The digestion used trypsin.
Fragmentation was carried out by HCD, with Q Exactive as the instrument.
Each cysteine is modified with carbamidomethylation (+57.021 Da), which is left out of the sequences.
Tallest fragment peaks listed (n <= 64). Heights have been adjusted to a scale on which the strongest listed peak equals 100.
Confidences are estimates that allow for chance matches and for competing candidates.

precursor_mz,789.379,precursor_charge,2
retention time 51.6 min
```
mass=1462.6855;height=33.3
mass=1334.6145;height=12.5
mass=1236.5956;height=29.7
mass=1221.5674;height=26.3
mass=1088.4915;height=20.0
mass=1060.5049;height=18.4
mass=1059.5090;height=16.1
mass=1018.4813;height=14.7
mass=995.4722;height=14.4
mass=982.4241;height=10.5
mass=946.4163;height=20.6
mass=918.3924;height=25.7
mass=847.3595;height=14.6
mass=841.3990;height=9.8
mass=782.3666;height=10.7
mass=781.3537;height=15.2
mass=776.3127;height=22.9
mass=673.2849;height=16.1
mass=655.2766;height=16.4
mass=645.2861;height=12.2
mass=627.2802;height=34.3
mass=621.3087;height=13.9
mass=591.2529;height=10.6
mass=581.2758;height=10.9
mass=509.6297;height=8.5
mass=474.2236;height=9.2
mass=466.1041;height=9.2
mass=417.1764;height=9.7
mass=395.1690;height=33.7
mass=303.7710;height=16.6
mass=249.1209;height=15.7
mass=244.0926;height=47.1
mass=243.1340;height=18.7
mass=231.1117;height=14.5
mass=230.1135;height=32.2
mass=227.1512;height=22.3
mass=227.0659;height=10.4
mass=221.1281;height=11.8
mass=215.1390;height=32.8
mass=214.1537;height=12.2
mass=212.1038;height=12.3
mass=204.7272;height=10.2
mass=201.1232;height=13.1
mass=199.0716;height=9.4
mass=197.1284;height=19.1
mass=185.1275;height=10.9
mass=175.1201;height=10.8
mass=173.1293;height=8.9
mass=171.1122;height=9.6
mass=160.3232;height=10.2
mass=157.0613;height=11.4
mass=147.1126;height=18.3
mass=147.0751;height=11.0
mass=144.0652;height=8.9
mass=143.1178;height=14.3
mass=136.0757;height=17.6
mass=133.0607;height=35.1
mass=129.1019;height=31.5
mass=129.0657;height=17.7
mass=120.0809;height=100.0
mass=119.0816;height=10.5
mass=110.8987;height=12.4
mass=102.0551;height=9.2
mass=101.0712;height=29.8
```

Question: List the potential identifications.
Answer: DQIPETLCPWYR
Assignment confidence: 99%

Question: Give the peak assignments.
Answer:
y1 175.1201
y4 621.3087
y5 781.3537
y7 995.4722
y9 1221.5674
y11 1462.6855
b2 244.0926
b2-NH3 227.0659
imm(Q) 101.0712
imm(E) 102.0551
imm(Y) 136.0757